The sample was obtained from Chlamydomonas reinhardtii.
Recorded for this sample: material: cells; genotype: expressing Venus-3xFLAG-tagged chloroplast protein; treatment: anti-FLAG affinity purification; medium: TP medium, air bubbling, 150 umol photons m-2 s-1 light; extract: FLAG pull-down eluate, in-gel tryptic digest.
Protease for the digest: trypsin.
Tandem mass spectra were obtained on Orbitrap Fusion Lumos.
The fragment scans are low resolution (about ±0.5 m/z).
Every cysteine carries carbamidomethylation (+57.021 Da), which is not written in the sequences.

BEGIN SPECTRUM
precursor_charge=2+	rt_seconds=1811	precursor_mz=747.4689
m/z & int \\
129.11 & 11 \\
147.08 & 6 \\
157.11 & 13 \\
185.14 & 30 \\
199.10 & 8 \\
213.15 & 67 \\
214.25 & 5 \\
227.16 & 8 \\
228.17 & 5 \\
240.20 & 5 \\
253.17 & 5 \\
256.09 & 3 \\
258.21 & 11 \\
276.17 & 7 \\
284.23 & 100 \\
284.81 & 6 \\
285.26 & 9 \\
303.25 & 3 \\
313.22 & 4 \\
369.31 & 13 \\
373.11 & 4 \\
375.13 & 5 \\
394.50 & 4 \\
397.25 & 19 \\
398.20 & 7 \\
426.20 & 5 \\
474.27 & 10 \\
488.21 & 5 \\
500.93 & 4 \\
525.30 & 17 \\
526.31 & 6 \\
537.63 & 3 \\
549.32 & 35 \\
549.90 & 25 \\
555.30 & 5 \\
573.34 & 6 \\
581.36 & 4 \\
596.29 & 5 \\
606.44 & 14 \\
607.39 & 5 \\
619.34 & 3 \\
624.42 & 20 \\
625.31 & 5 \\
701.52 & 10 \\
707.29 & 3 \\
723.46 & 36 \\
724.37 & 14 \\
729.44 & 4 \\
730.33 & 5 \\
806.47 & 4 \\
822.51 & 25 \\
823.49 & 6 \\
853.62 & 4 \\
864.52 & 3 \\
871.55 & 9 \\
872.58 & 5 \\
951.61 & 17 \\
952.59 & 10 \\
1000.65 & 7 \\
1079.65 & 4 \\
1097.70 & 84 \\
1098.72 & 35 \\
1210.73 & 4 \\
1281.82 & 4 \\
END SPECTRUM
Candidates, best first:
1. VLAIPEGLKVVVEK 0.99
Mods: none | Chemical formula: C70H124N16O19 | Matched intensity: 59% | Cleavages seen: 11 of 13 | Taxon: Chlamydomonas reinhardtii | Precursor neutral mass: 1492.923 Da | Order not fixed by the main ion series: V1-L2, G7-L8
Interpreted peaks:
- y1-H2O, 129.11
- y1, 147.08
- a2, 185.14
- b2, 213.15
- y2-H2O, 258.21
- y2, 276.17
- b3, 284.23
- a4, 369.31
- y3, 375.13
- b4, 397.25
- y4, 474.27
- y9++, 500.93
- y10++, 549.32
- y5-H2O, 555.30
- y5, 573.34
- y6, 701.52
- y8-H2O, 853.62
- y8, 871.55
- y8 isotope, 872.58
- y9, 1000.65
- y10-H2O, 1079.65
- y10, 1097.70
- y10 isotope, 1098.72
- y11, 1210.73
- y12, 1281.82